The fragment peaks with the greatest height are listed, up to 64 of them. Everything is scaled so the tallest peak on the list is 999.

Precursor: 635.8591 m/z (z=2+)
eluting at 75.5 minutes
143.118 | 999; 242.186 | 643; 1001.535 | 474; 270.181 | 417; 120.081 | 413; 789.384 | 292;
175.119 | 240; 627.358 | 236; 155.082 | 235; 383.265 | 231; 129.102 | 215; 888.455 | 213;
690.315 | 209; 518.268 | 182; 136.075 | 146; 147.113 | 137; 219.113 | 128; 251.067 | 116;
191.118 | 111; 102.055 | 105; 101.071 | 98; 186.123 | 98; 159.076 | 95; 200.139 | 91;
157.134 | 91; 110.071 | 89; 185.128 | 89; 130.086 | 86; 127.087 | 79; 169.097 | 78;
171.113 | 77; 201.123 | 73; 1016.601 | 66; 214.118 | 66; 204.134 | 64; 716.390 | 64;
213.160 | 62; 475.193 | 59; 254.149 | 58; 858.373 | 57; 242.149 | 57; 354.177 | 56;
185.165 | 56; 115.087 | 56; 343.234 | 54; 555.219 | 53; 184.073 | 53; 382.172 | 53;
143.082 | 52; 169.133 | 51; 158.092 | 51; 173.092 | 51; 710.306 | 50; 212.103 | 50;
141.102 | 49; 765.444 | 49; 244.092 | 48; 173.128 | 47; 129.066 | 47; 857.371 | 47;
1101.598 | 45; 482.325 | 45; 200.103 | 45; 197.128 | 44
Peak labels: 101.071 imm Q, 129.066 AG internal, 143.118 a1, 158.092 y1-NH3, 171.113 b1, 175.119 y1, 185.165 VL-CO internal, 200.103 QA internal, 213.160 VL internal, 242.186 a2, 244.092 DQ internal, 270.181 b2, 383.265 b3, 518.268 y5, 690.315 y7, 789.384 y8, 888.455 y9, 1001.535 y10
Top candidate: (cam)-IVLVVGDQAGSR, 85% / anything else, 15%
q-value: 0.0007

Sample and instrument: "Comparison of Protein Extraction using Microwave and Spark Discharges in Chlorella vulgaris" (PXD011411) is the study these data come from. The sample originates from Chlorella vulgaris. Experimental condition: material: whole cells; treatment: spark discharge; extract: pellet; time: directly processed. Digestion protease: trypsin. Setup: Q Exactive, HCD.